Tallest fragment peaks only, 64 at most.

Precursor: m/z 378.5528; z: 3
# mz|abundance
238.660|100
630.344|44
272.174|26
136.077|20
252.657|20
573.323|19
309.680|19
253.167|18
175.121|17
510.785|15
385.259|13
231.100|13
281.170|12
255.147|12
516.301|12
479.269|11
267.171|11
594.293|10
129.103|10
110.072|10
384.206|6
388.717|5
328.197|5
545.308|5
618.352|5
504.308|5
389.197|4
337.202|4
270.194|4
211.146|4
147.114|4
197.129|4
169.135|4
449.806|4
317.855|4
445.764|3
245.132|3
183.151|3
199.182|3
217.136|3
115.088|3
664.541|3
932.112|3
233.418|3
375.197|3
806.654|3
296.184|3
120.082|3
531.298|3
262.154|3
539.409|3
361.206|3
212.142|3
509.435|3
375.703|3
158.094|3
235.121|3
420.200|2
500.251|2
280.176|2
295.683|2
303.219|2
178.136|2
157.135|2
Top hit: IRPHGGMLPR, firm
Modified residues: none
Calculated monoisotopic mass: 1132.6288 Da
Mass error: +6.9 ppm
Protein: Large ribosomal subunit protein mL66 (MRPS18A, Q9NVS2)
Residues: 93-102
Protein's organism: Homo sapiens
Stretches of unproven order: none
Marked peaks: Imm-H 110.072, y1-NH3 158.094, y1 175.121, int(LP-CO) 183.151, int(LP) 211.146, int(PH) 235.121, int(ML) 245.132, b4++ 252.657, b2-NH3 253.167, y2-NH3 255.147, b2 270.194, y2 272.174, b5++ 281.170, b6++ 309.680, b7++ 375.197, y7++ 384.206, y3 385.259, b4 504.308, y9++ 510.785, y4 516.301, y5 573.323, b6 618.352, y6 630.344

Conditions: Organism: Homo sapiens. Fragmentation type: HCD.